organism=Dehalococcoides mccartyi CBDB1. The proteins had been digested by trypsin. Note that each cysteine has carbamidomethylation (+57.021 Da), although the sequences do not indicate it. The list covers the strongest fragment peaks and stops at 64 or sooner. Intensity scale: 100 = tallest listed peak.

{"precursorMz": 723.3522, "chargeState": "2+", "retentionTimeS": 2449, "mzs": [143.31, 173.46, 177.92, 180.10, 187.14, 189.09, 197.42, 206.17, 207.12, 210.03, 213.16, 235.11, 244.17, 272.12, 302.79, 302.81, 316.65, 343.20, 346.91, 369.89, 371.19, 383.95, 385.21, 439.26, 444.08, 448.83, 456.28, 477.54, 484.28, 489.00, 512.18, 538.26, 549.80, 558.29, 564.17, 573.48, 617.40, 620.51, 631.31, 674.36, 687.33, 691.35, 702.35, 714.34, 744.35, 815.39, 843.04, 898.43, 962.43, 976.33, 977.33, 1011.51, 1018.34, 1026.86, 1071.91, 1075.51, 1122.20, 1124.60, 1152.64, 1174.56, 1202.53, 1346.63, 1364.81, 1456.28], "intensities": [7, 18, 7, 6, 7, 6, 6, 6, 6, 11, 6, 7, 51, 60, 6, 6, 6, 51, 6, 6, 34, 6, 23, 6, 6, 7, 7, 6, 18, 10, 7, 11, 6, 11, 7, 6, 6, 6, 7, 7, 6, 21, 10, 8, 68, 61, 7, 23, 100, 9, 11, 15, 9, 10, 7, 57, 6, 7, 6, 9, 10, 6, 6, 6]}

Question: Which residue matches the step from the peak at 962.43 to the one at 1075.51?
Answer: The residue matching the gap of 113.08 is leucine or isoleucine (L/I), residue mass 113.08.

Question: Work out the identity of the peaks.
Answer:
y2: 244.17
y5: 558.29
y6: 687.33
y7: 744.35
y8: 815.39
y9: 962.43
y10: 1075.51
y10++: 538.26
y13: 1346.63
b3: 272.12
b4: 371.19
b5: 484.28
b6: 631.31
b7: 702.35
y9-CH4SO: 898.43
y10-CH4SO: 1011.51
a4: 343.20
a5: 456.28
a7: 674.36
prec-CH4SO++: 691.35
prec-H2O++: 714.34
internal-VI: 213.16
internal-GDVI: 385.21

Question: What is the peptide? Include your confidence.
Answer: VGDVIM(ox)AGENAEPK
Posterior probability: 99%
Other possibilities: nothing close